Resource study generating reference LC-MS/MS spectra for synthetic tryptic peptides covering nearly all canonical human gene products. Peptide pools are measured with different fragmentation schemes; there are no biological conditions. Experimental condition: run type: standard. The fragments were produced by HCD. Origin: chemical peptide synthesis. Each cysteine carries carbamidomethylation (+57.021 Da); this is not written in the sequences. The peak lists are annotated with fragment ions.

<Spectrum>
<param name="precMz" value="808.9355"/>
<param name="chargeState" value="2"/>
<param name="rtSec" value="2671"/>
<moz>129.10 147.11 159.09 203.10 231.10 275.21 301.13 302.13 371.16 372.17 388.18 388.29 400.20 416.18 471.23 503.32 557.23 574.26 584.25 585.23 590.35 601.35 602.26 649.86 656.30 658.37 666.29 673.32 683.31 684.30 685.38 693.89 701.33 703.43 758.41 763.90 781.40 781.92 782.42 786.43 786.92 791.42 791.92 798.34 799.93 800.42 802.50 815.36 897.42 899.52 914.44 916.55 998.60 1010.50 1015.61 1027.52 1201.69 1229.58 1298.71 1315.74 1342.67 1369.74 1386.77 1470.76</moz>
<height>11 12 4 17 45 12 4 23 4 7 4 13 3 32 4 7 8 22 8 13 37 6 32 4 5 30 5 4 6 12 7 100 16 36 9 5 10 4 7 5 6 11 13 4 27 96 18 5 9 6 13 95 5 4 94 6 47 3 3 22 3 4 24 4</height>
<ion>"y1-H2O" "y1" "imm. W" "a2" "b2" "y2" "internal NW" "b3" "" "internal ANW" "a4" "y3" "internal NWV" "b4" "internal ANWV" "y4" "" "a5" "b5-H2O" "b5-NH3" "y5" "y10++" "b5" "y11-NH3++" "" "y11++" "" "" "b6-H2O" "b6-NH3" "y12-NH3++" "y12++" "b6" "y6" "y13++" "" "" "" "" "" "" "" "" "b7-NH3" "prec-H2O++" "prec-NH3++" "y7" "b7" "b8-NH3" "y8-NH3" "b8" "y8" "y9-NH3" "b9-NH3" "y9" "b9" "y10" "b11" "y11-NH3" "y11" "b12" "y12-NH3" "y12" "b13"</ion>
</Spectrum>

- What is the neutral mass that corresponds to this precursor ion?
  Result 1615.856 Da; calc: (m/z − 1.00728) × 2.

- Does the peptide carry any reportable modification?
  Nope.

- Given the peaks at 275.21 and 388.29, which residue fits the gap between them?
  The step is 113.08; leucine or isoleucine (L/I) has residue mass 113.08 and matches it.

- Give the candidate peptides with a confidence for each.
    TEANWVNVISDLKK [99%]

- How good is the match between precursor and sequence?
  The computed m/z is 808.9358; the error is therefore -0.3 ppm.